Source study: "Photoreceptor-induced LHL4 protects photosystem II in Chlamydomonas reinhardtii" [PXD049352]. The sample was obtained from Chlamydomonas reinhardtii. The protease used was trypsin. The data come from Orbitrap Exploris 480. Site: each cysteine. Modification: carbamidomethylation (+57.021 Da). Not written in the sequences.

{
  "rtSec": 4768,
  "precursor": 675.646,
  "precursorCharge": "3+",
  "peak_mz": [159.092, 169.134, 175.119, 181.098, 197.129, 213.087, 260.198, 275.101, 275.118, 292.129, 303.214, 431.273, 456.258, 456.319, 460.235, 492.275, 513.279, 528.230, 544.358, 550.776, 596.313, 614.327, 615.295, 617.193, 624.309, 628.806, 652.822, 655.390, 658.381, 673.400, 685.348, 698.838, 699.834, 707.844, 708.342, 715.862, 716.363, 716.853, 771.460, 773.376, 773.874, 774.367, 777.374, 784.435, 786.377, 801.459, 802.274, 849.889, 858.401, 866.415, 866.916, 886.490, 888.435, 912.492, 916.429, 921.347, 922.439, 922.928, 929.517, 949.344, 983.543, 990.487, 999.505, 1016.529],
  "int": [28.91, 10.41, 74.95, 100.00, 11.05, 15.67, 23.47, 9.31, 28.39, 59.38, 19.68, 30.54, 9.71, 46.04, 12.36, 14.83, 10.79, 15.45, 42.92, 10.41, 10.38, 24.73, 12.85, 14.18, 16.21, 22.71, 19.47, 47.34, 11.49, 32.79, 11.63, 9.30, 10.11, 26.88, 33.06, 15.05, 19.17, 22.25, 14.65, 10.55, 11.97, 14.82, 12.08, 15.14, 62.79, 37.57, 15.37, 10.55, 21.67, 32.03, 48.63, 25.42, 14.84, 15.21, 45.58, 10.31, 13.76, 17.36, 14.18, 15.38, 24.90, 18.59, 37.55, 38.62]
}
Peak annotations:
mz,ion
175.119,y1 +R
303.214,y2 +K
431.273,y3 +Q
544.358,y4 +I
673.400,y5 +E
801.459,y6 +Q
929.517,y7 +Q
774.367,y12++
292.129,b2 +YQ
617.193,b4 +WD[+23.9581]
802.274,b6 +QG
949.344,b7 +F
655.390,y5-H2O
784.435,y6-NH3
912.492,y7-NH3
456.258,y7-H2O++
858.401,y13-H2O++
922.928,y14-NH3++
275.101,b2-NH3
921.347,a7
159.092,W immonium
Leading candidate: YQWDQGFFQQEIQKR with an aluminium ion in place of three protons (+23.958 Da) (unlocalised)
Estimated confidence: 0.90
From protein: Photosystem II CP47 reaction center protein (psbB, P37255)
Observed mass: 2023.916 Da